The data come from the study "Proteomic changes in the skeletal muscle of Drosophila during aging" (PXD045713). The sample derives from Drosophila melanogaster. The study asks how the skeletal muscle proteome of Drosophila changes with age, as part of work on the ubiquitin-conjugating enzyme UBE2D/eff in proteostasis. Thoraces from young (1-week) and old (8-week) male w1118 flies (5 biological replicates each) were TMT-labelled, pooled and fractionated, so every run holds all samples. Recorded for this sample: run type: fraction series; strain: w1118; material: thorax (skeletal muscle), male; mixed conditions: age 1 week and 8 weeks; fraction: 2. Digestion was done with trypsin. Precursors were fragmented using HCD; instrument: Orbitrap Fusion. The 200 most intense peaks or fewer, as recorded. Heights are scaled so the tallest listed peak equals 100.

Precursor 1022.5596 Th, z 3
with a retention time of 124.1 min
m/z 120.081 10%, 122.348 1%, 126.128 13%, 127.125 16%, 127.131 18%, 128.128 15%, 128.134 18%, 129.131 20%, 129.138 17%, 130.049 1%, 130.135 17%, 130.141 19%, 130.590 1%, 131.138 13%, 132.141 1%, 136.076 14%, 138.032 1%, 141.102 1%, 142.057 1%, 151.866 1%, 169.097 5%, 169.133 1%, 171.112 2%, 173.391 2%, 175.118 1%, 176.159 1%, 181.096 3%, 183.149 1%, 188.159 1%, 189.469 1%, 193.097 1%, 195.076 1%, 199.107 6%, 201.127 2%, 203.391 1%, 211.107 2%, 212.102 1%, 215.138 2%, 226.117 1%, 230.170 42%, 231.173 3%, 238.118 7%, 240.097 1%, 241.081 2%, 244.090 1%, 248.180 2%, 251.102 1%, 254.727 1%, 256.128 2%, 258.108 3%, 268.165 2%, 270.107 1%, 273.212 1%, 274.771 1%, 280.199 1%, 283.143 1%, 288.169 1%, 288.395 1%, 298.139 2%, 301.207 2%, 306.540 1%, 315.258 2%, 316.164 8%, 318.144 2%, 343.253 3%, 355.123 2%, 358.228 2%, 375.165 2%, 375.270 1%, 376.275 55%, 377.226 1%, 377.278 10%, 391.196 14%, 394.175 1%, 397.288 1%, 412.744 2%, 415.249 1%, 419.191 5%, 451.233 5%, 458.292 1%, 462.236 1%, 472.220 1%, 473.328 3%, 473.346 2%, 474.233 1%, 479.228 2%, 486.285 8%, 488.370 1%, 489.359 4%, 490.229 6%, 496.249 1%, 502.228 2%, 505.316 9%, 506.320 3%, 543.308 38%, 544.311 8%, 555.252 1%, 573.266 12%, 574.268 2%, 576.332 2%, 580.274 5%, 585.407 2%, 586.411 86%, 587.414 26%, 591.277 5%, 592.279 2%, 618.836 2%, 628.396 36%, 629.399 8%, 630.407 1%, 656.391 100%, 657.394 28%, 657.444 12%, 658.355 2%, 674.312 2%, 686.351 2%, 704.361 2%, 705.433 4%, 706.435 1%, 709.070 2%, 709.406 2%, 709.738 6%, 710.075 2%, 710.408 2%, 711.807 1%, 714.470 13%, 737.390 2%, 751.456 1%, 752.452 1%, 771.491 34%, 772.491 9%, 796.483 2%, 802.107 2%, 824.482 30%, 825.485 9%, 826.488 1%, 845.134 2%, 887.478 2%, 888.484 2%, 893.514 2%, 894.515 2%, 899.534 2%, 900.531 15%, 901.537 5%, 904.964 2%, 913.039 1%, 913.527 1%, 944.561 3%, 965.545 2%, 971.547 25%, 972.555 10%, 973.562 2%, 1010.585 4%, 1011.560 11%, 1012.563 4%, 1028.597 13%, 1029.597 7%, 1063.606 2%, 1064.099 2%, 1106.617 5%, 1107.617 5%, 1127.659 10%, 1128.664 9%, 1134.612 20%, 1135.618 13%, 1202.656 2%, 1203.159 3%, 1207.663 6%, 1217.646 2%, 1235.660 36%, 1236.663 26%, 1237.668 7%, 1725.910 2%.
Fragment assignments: 120.081 immonium F; 126.128 tag reporter; 127.125 tag reporter; 127.131 tag reporter; 128.128 tag reporter; 128.134 tag reporter; 129.131 tag reporter; 129.138 tag reporter; 130.135 tag reporter; 130.141 tag reporter; 131.138 tag reporter; 132.141 tag reporter M+1; 136.076 immonium Y; 141.102 int. PA-CO; 169.097 int. PA; 171.112 int. GI; 181.096 int. TP-H2O; 199.107 int. TP; 215.138 int. TL; 226.117 int. GAP; 230.170 tag ion; 231.173 tag ion M+1; 238.118 int. PTG-H2O; 240.097 int. QE-H2O; 244.090 int. EGG; 256.128 int. PTG; 258.108 int. QE; 268.165 int. GIP; 273.212 a1; 301.207 b1; 316.164 int. PAF; 358.228 b2; 376.275 y1; 377.278 y1 M+1; 415.249 b3; 419.191 int. PTGY; 458.292 a4; 479.228 int. PAFY; 486.285 b4; 489.359 y2; 490.229 int. PTGYA; 543.308 b5; 544.311 b5 M+1; 580.274 int. PAFYT; 586.411 y3; 587.414 y3 M+1; 591.277 int. PTGYAT; 592.279 int. PTGYAT M+1; 628.396 a6; 629.399 a6 M+1; 630.407 a6 M+2; 656.391 b6; 657.394 b6 M+1; 657.444 y4; 714.470 y5; 771.491 y6; 772.491 y6 M+1; 796.483 a8; 824.482 b8; 825.485 b8 M+1; 826.488 b8 M+2; 900.531 y7; 901.537 y7 M+1; 971.547 b9; 972.555 b9 M+1; 973.562 b9 M+2; 1010.585 y8-H2O; 1011.560 y8-NH3; 1012.563 y8-NH3 M+1; 1028.597 y8; 1029.597 y8 M+1; 1106.617 a10; 1107.617 a10 M+1; 1127.659 y9; 1128.664 y9 M+1; 1134.612 b10; 1135.618 b10 M+1; 1207.663 a11; 1217.646 b11-H2O; 1235.660 b11; 1236.663 b11 M+1; 1237.668 b11 M+2
Putative peptide: [TMT6plex]-AGGAGIPAFYTPTGYATLVQEGGAPIK[TMT6plex]
Confidence: high
Mods: a TMT 6/10/11-plex tag on the N-terminus and a TMT 6/10/11-plex tag on K27
Intensity explained: 85%
Observed mass: 3064.657 Da